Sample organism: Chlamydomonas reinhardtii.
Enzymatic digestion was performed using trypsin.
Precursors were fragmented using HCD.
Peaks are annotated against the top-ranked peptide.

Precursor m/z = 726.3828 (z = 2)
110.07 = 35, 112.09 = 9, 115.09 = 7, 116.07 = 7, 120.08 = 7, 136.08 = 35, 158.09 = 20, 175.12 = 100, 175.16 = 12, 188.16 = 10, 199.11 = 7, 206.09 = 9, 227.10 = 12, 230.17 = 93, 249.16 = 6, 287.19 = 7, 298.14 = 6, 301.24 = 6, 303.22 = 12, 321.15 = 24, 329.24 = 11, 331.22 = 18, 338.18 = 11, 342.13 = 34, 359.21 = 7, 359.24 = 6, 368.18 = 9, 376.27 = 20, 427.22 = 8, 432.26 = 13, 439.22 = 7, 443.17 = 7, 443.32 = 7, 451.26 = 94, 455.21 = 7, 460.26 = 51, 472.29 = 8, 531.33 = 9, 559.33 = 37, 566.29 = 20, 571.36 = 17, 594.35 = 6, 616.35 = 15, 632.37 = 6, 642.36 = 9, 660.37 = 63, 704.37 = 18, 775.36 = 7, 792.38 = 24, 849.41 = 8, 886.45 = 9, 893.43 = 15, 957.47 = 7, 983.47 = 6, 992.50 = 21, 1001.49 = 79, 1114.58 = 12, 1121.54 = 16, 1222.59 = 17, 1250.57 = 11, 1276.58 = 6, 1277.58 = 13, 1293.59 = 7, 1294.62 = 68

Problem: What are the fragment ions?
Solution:
y1	175.12
y2	338.18
y3	451.26
y4	566.29
y6	792.38
y7	893.43
y8	992.50
y9	1121.54
b1	331.22
b2	460.26
b3	559.33
b4	660.37
b7	1001.49
b8	1114.58
y1-NH3	158.09
y2-NH3	321.15
y6-NH3	775.36
b4-H2O	642.36
a1	303.22
a2	432.26
a3	531.33
internal-TP	199.11
internal-PE	227.10
internal-PED	342.13
internal-EVTP	427.22
internal-TPED	443.17
imm(R-NH3)	112.09
imm(Y)	136.08
tag ion	230.17

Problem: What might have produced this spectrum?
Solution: [TMT6plex]-TEVTPEDIYR (prob. 0.99)

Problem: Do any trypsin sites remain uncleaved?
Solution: It has none.

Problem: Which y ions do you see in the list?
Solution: y1, y2, y3, y4, y6, y7, y8 and y9.